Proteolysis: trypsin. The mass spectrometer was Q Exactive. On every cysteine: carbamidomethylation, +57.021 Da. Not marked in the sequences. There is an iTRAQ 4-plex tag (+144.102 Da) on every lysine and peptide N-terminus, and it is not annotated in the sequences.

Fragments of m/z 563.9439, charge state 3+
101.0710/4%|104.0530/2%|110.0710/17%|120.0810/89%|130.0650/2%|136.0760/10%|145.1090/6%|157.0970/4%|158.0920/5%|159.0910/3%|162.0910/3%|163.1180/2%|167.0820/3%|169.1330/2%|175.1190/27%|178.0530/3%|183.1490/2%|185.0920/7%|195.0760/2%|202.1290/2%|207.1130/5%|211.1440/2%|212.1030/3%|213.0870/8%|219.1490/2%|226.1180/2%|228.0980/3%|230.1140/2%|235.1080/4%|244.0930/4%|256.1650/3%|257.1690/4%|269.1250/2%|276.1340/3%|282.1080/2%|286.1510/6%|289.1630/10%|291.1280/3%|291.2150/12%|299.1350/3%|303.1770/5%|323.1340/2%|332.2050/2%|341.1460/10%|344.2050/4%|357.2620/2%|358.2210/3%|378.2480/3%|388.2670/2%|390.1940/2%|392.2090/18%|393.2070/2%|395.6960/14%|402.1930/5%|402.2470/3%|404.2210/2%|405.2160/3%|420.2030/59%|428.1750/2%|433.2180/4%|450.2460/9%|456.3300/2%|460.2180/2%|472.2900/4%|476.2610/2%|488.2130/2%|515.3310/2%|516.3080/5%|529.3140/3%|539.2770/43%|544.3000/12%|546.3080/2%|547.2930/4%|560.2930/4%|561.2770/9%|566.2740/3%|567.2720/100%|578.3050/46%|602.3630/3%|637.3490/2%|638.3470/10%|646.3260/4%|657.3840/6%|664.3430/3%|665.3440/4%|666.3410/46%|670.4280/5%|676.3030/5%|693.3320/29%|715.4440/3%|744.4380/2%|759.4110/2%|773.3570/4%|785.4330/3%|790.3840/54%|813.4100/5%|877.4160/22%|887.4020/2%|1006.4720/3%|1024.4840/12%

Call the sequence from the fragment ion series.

Given a precursor m/z of 563.9439 and a charge of 3+, the neutral mass equals 1688.810 Da.

y series read C-terminus first; origin at water plus a proton (19.018):
y1 175.1190: +156.1012 = R
y2 303.1770: +128.0580 = Q
y3 450.2460: +147.0690 = F
y4 578.3050: +128.0590 = Q
y5 693.3320: +115.0270 = D
y6 790.3840: +97.0520 = P
y7 877.4160: +87.0320 = S
y8 1024.4840: +147.0680 = F
Spacing between the final y ion and MH+: 665.33 = a stretch of undetermined residues

b series, N-terminal end first, starting from the mass of a proton (1.007):
b1 202.1290: +201.1217 = G with the terminal +144.10
b2 289.1630: +87.0340 = S
b3 420.2030: +131.0400 = M
b4 567.2720: +147.0690 = F
b5 666.3410: +99.0690 = V
b6 813.4100: +147.0690 = F

The peptide GSMFVFSPDQFQR is the match, with a theoretical mass of 1688.810 Da.

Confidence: firm
What each peak is: 567.27 -> b4, 120.08 -> F immonium, 420.20 -> b3, 790.38 -> y6, 666.34 -> b5, 578.31 -> y4, 539.28 -> a4, 693.33 -> y5, 175.12 -> y1, 877.42 -> y7, 392.21 -> a3, 395.70 -> y6++, 1024.48 -> y8, 341.15 -> int. PDQ, 289.16 -> b2, 638.35 -> a5, 450.25 -> y3, 561.28 -> y4-NH3, 213.09 -> int. PD, 185.09 -> int. SP, 286.15 -> y2-NH3, 145.11 -> whole tag, 402.19 -> b3-H2O, 303.18 -> y2, 207.11 -> int. FS-CO, 813.41 -> b6, 158.09 -> y1-NH3, 676.30 -> y5-NH3, 235.11 -> int. FS, 560.29 -> y4-H2O, 773.36 -> y6-NH3, 101.07 -> Q immonium, 157.10 -> int. SP-CO, 433.22 -> y3-NH3, 244.09 -> int. DQ, 276.13 -> int. QF, 1006.47 -> y8-H2O, 167.08 -> int. SP-H2O, 428.18 -> int. SPDQ, 488.21 -> int. PDQF, 202.13 -> b1, 104.05 -> M immonium